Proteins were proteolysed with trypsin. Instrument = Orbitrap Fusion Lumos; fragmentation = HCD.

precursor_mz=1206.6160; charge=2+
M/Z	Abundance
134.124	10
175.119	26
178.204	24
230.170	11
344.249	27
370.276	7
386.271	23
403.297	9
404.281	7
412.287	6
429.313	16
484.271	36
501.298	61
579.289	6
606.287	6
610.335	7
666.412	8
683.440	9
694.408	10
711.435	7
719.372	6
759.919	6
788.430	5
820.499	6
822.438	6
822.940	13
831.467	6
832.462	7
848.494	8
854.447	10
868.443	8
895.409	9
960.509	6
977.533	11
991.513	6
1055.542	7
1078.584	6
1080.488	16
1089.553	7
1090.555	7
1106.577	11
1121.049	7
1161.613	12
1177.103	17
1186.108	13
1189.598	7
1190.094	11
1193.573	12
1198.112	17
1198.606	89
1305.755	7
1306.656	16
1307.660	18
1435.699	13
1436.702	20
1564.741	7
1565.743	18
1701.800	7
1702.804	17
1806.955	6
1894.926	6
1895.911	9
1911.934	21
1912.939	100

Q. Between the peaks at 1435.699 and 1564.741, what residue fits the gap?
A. A residue mass of 129.043, that of glutamate (E), matches the observed gap of 129.042.

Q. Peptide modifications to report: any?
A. Yes; a TMT 6/10/11-plex tag on the N-terminus and carbamidomethylation on C13.

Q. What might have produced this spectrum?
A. [+229.1629]-RDPLHEELLGQGC[+57.0215]VFQER 0.99

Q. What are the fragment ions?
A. y1 = 175.12 | whole tag = 230.17 | b1 = 386.27 | b2-NH3 = 484.27 | b2 = 501.30 | y4 = 579.29 | internal-PLHEE = 606.29 | a4 = 683.44 | b4-NH3 = 694.41 | b4 = 711.44 | internal-PLHEEL = 719.37 | a5 = 820.50 | b5-NH3 = 831.47 | b5 = 848.49 | y7 = 895.41 | b6-NH3 = 960.51 | b6 = 977.53 | a7 = 1078.58 | y9 = 1080.49 | b7-NH3 = 1089.55 | b7-NH3 13C = 1090.56 | b7 = 1106.58 | y10 = 1193.57 | p-NH3 2+ = 1198.11 | y11 = 1306.66 | y11 13C = 1307.66 | y12 = 1435.70 | y12 13C = 1436.70 | y13 = 1564.74 | y14 = 1701.80 | y16-NH3 = 1894.93 | y16 = 1911.93

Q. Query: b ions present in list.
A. b1, b2, b4, b5, b6 and b7.

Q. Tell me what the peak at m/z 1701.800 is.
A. The ion at m/z 1701.800 is y14, corresponding to the last 14 residues (HEELLGQGCVFQER), charge 1+.

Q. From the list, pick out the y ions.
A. y1, y4, y7, y9, y10, y11, y12, y13, y14 and y16.

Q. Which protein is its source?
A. Sarcosine dehydrogenase, mitochondrial (Sardh, Q99LB7), residues 486 to 503.